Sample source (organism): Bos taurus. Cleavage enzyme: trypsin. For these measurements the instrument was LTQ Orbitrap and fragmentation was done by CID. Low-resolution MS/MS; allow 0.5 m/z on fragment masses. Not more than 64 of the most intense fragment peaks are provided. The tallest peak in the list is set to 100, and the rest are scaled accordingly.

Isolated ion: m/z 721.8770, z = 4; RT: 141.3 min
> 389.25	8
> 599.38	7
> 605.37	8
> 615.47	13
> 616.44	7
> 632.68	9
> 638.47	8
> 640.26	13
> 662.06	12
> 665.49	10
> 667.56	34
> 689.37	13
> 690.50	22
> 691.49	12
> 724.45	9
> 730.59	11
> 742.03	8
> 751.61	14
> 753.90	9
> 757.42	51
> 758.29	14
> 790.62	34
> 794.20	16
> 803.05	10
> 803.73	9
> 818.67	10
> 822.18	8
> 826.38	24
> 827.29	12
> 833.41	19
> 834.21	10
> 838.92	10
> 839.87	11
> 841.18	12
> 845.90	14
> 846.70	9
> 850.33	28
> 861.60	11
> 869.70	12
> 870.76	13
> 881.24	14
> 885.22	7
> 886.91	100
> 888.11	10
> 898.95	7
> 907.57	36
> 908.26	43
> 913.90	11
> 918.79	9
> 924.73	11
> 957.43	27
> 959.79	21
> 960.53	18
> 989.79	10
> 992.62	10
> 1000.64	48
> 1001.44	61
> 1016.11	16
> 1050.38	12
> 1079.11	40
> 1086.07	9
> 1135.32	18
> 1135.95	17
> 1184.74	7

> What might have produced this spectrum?
LNC(cam)EVLGVSVDSQFTHLAWINTPRK
Confidence: 0.99

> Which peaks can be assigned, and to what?
615.47  y5+
850.33  y14++
907.57  y15++
605.37  y15+++
1000.64  y17++
667.56  y17+++
1050.38  y18++
1135.32  y20++
757.42  y20+++
1184.74  y21++
833.41  y22+++
886.91  y23+++
924.73  y24+++
1135.95  b20++

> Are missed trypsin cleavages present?
1 in total, after R24.